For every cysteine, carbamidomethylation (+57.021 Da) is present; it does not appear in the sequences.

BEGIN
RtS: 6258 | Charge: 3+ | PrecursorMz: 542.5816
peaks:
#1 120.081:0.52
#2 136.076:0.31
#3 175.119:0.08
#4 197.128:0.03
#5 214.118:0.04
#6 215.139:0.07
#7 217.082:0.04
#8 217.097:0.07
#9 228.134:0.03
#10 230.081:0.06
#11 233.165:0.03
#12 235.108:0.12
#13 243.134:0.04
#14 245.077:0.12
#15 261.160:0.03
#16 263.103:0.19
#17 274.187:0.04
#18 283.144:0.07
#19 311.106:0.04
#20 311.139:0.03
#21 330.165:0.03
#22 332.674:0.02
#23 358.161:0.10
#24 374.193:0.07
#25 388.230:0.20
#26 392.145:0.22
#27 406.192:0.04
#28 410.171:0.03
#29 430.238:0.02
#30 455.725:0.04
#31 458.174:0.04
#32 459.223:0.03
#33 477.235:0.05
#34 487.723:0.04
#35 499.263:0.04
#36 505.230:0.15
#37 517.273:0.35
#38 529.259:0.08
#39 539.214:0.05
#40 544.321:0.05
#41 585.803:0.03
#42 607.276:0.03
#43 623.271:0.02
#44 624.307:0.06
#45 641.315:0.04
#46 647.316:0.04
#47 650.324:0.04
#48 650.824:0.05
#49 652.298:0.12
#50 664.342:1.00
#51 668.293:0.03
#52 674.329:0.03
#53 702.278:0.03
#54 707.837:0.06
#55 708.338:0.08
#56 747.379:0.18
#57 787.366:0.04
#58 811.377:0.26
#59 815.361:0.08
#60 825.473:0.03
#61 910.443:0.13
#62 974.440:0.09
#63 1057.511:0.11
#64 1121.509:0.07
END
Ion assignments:
y1 175.119
y2 274.187
y3 388.230
y4 517.273
y5 664.342
y5++ 332.674
y6 811.377
y6++ 406.192
y7 974.440
y7++ 487.723
y8 1121.509
b2 263.103
b3 392.145
b4 505.230
b5 652.298
b6 815.361
y4-H2O 499.263
y5-NH3 647.316
y6-CH4SO 747.379
y6-CH4SO++ 374.193
y7-CH4SO 910.443
y7-CH4SO++ 455.725
y8-CH4SO 1057.511
a2 235.108
a4 477.235
a5 624.307
a6 787.366
int(NV) 214.118
int(EI-CO) 215.139
int(DE-CO) 217.082
int(IF-CO) 233.165
int(EI) 243.134
int(DE) 245.077
int(IF) 261.160
int(FY-CO) 283.144
int(YM[Oxidation]) 311.106
int(FY) 311.139
int(DEI) 358.161
int(FYM[Oxidation]) 458.174
Imm-F 120.081
Imm-Y 136.076
Interpretation: FDEIFYM[Oxidation]FENVR (prob. 99%)
Monoisotopic mass: 1624.7232 Da
Matched intensity: 85%
Cleavages seen: 10 of 11
Taxon: Saccharomyces cerevisiae
Order not shown by the fragments: F1-D2

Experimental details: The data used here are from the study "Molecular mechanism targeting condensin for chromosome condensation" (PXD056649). The sample derives from Saccharomyces cerevisiae. Crosslinking mass spectrometry of recombinant budding yeast proteins to map how the shugoshin Sgo1 binds the condensin subunit Ycg1. Full-length Sgo1 with the condensin holo-complex, and an Sgo1 fragment (350-590) with a Ycg1-Brn1 subcomplex, were crosslinked with BS3 or EDC and the crosslinked bands were digested and analysed. Sample details: material: recombinant full-length Sgo1 with condensin holo-complex; treatment: BS3 crosslinking; extract: gel band, GluC then trypsin digest. The digesting enzyme was trypsin. Data were collected on Orbitrap Fusion Lumos.